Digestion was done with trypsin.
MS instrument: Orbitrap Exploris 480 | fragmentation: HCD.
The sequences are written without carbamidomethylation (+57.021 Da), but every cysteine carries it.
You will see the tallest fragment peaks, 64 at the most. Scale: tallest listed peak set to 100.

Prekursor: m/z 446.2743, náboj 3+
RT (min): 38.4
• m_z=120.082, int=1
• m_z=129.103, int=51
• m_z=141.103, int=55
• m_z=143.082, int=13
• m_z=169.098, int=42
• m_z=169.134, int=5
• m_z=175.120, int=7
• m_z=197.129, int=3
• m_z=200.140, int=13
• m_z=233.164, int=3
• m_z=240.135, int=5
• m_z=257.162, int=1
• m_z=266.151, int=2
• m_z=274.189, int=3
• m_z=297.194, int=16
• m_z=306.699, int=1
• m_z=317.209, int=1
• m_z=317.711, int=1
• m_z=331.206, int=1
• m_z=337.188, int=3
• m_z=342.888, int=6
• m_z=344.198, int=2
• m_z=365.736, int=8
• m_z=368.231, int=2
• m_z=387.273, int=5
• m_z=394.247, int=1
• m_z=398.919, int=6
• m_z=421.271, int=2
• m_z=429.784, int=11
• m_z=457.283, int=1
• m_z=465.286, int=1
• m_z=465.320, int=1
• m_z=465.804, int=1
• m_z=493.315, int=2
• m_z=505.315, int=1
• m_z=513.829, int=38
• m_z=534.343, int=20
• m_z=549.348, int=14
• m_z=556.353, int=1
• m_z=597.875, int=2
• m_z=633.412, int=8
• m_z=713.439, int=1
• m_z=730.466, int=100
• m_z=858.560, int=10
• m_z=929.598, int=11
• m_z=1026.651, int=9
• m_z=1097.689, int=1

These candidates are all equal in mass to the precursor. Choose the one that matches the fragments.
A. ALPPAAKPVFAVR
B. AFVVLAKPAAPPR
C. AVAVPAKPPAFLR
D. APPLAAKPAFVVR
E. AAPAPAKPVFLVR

Candidate E, AAPAPAKPVFLVR. Series b and y, matched ions: 2 for A, 1 for B, 1 for C, 4 for D and 18 for E.

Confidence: near certain, 99%
Peak identities:
  730.47 y6
  141.10 int(AP-CO)
  169.10 int(AP)
  513.83 y9^2
  534.34 y4
  297.19 int(PAK)
  549.35 y10^2
  143.08 b2
  200.14 int(AK)
  429.78 y7^2
  929.60 y8
  858.56 y7
  1026.65 y9
  633.41 y5
  365.74 y6^2
  175.12 y1
  398.92 y11^3
  240.14 b3
  387.27 y3
  169.13 int(PV-CO)
  337.19 int(APAP)
  197.13 int(PV)
  274.19 y2
  368.23 int(APAK)
  421.27 y7-NH3^2
  266.15 int(PAP)
  344.20 b8-NH3^2
  493.32 int(PAKPV)
  597.88 y11^2
  257.16 y2-NH3
  120.08 immonium F
  394.25 int(PAKP)
  465.29 int(PAPAK)
  457.28 int(PVFL)
  713.44 y6-NH3
  1097.69 y10
  505.32 y9-NH3^2
  317.21 y5^2
  556.35 int(PVFLV)